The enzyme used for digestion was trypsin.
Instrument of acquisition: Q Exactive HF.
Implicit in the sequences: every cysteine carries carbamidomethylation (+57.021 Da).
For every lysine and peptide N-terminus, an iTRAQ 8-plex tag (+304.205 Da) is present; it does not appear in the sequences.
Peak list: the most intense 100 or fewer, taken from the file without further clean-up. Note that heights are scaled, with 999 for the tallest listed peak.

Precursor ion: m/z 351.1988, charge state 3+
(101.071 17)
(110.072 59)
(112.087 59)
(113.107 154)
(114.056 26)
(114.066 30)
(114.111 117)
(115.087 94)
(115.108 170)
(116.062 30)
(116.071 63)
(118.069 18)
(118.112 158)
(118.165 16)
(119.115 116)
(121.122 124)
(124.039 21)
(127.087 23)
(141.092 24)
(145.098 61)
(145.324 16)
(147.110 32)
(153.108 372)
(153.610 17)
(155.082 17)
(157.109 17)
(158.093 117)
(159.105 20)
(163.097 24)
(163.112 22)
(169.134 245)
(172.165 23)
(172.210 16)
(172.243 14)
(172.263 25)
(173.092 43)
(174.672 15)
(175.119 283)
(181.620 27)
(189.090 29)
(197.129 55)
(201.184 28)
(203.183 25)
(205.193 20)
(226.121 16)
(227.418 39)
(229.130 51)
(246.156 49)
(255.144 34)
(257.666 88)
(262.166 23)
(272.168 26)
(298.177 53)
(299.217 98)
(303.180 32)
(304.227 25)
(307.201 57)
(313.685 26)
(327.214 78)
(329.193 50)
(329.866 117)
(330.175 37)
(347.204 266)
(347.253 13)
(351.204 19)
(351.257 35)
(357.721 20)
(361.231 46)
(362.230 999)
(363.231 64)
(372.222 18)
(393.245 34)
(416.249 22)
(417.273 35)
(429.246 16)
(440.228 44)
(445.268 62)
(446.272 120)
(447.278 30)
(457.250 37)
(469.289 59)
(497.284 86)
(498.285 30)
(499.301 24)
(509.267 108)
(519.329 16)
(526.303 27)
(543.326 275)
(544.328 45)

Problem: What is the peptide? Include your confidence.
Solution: {"GM[Oxidation]PVTAR": 0.99}

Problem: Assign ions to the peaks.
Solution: 112.09 (immonium R-NH3), 113.11 (tag reporter), 114.11 (tag reporter), 115.11 (tag reporter), 118.11 (tag reporter), 119.12 (tag reporter), 121.12 (tag reporter), 145.10 (TA-CO internal), 155.08 (TA-H2O internal), 157.11 (y(1)-H2O), 158.09 (y(1)-NH3), 169.13 (PV-CO internal), 173.09 (TA internal), 175.12 (y(1)), 197.13 (PV internal), 229.13 (y(2)-NH3), 246.16 (y(2)), 272.17 (y(5)++), 298.18 (PVT internal), 329.19 (y(3)-H2O), 329.87 (precursor-CH4SO+++), 330.18 (y(3)-NH3), 347.20 (y(3)), 362.23 (b(1)), 363.23 (b(1) isotope), 429.25 (y(4)-NH3), 445.27 (b(2)-CH4SO), 446.27 (y(4)), 447.28 (y(4) isotope), 509.27 (b(2)), 526.30 (y(5)-NH3), 543.33 (y(5)), 544.33 (y(5) isotope)

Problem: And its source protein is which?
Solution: Thioredoxin domain-containing protein (A0A8C2R650), residues 251 to 257 (shared; other genes: 4).